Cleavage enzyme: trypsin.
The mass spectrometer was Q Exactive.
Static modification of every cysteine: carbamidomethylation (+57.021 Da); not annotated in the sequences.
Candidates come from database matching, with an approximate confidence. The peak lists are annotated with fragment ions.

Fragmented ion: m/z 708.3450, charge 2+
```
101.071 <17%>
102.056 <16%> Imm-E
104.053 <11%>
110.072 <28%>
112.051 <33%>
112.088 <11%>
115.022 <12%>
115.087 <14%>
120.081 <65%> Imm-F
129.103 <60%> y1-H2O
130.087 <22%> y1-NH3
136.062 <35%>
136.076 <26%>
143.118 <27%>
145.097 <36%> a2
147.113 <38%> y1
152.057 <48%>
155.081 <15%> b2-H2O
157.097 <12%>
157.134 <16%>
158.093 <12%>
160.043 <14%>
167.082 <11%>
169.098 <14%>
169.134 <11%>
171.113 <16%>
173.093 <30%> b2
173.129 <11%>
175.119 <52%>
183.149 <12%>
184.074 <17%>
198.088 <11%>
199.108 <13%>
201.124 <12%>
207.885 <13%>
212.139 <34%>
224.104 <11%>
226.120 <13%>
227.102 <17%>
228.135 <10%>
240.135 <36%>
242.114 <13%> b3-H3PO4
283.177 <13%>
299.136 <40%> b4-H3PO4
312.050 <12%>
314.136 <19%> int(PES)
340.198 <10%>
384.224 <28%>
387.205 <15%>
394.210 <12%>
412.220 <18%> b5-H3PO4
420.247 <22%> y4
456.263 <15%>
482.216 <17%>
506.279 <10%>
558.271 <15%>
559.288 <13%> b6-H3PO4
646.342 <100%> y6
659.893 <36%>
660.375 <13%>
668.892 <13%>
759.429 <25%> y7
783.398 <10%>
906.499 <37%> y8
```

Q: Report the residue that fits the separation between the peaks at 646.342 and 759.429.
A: They sit 113.087 apart, and that matches leucine or isoleucine (L/I) (residue mass 113.084).

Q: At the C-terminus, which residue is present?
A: K, that is, lysine.

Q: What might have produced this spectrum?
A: {"TAS[Phospho]GIFLPESSVK": "probable, 95%"}